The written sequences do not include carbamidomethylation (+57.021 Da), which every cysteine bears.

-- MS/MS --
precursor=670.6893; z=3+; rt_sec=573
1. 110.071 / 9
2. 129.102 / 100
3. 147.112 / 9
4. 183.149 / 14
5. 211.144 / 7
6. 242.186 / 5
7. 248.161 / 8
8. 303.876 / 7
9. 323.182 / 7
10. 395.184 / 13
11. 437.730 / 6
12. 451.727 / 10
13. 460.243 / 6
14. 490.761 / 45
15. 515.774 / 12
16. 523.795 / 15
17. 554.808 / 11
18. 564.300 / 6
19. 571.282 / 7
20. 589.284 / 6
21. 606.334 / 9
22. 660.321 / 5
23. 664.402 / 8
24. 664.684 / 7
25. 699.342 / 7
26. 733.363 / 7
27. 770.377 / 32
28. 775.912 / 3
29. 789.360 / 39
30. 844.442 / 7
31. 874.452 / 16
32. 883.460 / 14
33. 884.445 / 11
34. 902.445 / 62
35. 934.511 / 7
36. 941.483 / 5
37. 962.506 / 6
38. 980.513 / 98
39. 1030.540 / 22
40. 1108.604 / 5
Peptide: KGHHEAEIKPLAQS[+27.9949]HATK (prob. 45%); or KGHHEAELKPLAQS[+27.9949]HATK (prob. 40%); or something else (prob. 15%)
The sequence fits with Ile and with Leu.
Neutral mass: 2009.046 Da
Marked peaks for the first candidate: 147.112 [y1], 248.161 [y2], 571.282 [y5], 699.342 [y6], 770.377 [y7], 883.460 [y8], 980.513 [y9], 490.761 [y9^2], 1108.604 [y10], 554.808 [y10^2], 775.912 [y14^2], 844.442 [y15^2], 941.483 [y17^2], 323.182 [b3], 460.243 [b4], 589.284 [b5], 660.321 [b6], 789.360 [b7], 395.184 [b7^2], 902.445 [b8], 451.727 [b8^2], 1030.540 [b9], 515.774 [b9^2], 564.300 [b10^2], 129.102 [y1-H2O], 962.506 [y9-H2O], 874.452 [a8], 664.684 [prec-H2O^3], 183.149 [int PL-CO], 211.144 [int PL], 242.186 [int IK], 110.071 [imm(H)]

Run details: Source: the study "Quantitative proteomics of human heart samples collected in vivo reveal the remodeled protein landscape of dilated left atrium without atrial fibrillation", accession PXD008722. Sample: Homo sapiens. The sample: material: right atrium biopsy; clinical group: mitral valve regurgitation; fraction: 2. Digestion of the proteins employed trypsin. Peptides were fragmented with HCD and the spectra were recorded on Q Exactive.